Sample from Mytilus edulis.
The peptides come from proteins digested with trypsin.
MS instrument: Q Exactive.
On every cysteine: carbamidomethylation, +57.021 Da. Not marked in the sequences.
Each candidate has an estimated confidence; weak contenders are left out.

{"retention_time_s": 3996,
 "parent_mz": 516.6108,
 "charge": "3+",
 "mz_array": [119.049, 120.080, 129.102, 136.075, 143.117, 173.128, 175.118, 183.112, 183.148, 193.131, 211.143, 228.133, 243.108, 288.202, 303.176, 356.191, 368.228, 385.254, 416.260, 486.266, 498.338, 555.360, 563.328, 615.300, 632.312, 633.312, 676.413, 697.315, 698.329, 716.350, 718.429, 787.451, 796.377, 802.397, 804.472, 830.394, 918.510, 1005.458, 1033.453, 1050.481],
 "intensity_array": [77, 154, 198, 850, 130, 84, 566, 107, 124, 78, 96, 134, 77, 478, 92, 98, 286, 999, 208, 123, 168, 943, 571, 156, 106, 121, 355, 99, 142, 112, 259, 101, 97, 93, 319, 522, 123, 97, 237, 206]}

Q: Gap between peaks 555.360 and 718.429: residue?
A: For a gap of 163.069, the match is tyrosine (Y), with residue mass 163.063.

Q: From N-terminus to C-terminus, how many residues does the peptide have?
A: Peptide length = 13 residues.

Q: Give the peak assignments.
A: y1 (175.118) | y2 (288.202) | y3 (385.254) | y3^2 (193.131) | y4 (498.338) | y5 (555.360) | y6 (718.429) | b4 (486.266) | b6 (716.350) | b7 (830.394) | b9 (1050.481) | y3-NH3 (368.228) | b9-NH3 (1033.453) | a7 (802.397) | LP-CO internal (183.148) | LP internal (211.143) | Imm-Y (136.075)

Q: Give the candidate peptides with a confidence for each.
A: {"LTRDETNYGLPLR": "99%"}

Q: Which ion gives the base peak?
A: It is y3 at m/z 385.254: the last 3 residues (PLR), charge 1+.

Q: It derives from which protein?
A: Small ribosomal subunit protein RACK1 (MEDL_12380, A0A8S3QRJ7), residues 4 to 16 (other genes whose proteins hold it: 1).

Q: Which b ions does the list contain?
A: b4, b6, b7 and b9.